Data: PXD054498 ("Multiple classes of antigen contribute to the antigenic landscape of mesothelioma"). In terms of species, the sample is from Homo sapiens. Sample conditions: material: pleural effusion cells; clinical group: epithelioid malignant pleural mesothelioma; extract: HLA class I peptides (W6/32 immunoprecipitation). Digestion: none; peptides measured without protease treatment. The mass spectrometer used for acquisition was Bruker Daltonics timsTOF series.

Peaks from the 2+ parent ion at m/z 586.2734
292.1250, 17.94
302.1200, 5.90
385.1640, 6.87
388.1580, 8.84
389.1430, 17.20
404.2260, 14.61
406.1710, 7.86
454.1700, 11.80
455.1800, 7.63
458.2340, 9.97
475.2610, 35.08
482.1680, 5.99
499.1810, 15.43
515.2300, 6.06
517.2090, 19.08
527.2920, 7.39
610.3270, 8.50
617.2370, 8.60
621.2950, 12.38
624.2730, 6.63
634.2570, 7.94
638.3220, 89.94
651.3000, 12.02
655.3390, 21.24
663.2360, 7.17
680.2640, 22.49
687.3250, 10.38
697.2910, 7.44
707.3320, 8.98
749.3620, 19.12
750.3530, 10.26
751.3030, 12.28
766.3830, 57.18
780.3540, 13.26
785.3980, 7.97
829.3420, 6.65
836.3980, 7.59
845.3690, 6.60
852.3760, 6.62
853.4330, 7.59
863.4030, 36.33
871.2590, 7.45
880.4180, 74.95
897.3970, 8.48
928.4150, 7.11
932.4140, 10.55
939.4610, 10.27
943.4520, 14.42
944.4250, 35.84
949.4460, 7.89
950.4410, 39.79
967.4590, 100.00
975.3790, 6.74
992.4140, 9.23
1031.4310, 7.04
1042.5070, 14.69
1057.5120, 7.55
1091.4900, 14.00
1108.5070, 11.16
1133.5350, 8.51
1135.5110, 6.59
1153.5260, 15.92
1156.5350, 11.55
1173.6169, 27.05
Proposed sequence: KQFAYQNSW
Reliability: 99%
Theoretical neutral mass: 1170.5458 Da
Share of listed intensity explained: 61%
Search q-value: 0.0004
Observed mass: 1170.532 Da
Residues whose order the peaks leave open: K1-F3
Interpreted peaks:
292.13	y2
388.16	y3-H2O
389.14	y3-NH3
404.23	b3
406.17	y3
458.23	b4-NH3
475.26	b4
517.21	y4-NH3
610.33	a5
621.30	b5-NH3
638.32	b5
680.26	y5-NH3
697.29	y5
749.36	b6-NH3
750.35	b6-NH3 M+1
751.30	y6-NH3
766.38	b6
863.40	b7-NH3
880.42	b7
897.40	y7-H2O
939.46	a8
949.45	b8-H2O
950.44	b8-NH3
967.46	b8